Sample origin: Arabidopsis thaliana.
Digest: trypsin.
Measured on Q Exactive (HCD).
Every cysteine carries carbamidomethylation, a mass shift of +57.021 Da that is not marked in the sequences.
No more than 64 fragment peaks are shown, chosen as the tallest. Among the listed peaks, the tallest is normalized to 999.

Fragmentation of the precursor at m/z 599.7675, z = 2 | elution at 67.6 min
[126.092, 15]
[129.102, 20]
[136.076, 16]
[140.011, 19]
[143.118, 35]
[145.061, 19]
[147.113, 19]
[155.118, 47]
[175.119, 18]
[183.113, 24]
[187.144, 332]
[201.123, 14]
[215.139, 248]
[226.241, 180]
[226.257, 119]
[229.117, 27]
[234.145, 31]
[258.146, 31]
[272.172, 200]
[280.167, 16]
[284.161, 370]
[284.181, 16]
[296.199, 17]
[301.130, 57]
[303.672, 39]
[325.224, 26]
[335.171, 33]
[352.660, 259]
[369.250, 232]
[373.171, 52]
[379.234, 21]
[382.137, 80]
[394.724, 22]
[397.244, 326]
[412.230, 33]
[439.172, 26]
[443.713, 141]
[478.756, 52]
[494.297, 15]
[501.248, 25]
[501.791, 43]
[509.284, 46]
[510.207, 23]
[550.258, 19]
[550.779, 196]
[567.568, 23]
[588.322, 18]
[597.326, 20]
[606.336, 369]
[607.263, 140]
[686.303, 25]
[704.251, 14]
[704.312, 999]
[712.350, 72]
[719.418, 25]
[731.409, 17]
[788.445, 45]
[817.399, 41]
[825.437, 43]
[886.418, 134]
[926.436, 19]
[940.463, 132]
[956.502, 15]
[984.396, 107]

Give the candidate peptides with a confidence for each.
1. TLS(ph)LPPAS(ph)PR, 99%

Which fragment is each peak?
175.119: y1; 272.172: y2; 439.172: y3; 510.207: y4; 607.263: y5; 704.312: y6; 352.660: y6^2; 817.399: y7; 984.396: y8; 215.139: b2; 382.137: b3; 412.230: y4-H3PO4; 509.284: y5-H3PO4; 606.336: y6-H3PO4; 686.303: y6-H2O; 303.672: y6-H3PO4^2; 719.418: y7-H3PO4; 886.418: y8-H3PO4; 443.713: y8-H3PO4^2; 284.161: b3-H3PO4; 397.244: b4-H3PO4; 494.297: b5-H3PO4; 926.436: b9-H3PO4; 187.144: a2; 550.779: p-H3PO4^2; 379.234: int(LPPA)